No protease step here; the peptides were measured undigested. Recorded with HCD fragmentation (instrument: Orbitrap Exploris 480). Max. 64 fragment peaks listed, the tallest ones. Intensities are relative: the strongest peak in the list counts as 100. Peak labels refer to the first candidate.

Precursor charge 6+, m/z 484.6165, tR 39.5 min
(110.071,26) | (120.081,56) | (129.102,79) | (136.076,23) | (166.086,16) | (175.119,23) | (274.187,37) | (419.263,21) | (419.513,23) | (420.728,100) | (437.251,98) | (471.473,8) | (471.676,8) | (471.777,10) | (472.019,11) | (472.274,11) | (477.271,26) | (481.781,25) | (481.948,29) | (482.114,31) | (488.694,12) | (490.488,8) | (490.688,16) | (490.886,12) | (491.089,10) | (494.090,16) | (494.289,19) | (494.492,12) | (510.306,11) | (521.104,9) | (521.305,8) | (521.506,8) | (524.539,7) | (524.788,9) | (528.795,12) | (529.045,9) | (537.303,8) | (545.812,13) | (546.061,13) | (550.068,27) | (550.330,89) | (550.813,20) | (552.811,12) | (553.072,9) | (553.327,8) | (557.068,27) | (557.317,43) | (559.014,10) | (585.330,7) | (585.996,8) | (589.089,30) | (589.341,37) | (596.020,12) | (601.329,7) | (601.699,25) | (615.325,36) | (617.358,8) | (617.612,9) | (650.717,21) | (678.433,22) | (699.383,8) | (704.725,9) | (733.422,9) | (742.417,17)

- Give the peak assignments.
  - 175.119: y1
- 274.187: y2
- 437.251: y3
- 550.330: y4
- 678.433: y5
- 510.306: y8++
- 601.699: y14+++
- 650.717: y15+++
- 420.728: b7++
- 477.271: b8++
- 615.325: b10++
- 585.996: b14+++
- 704.725: b17+++
- 742.417: b18+++
- 481.781: precursor-NH3^6
- 120.081: immonium F
- 136.076: immonium Y
- 481.948: precursor-NH3^6 M+1
- 482.114: precursor-NH3^6 M+2

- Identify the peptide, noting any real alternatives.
  PRRAPFDLFENRKKKNNIKLYVR
Confidence: 99%

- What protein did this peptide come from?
  Heat shock protein HSP 90-alpha (HSP90AA1, P07900, Homo sapiens), residues 344 to 366.

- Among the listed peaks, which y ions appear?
  y1, y2, y3, y4, y5, y8, y14 and y15.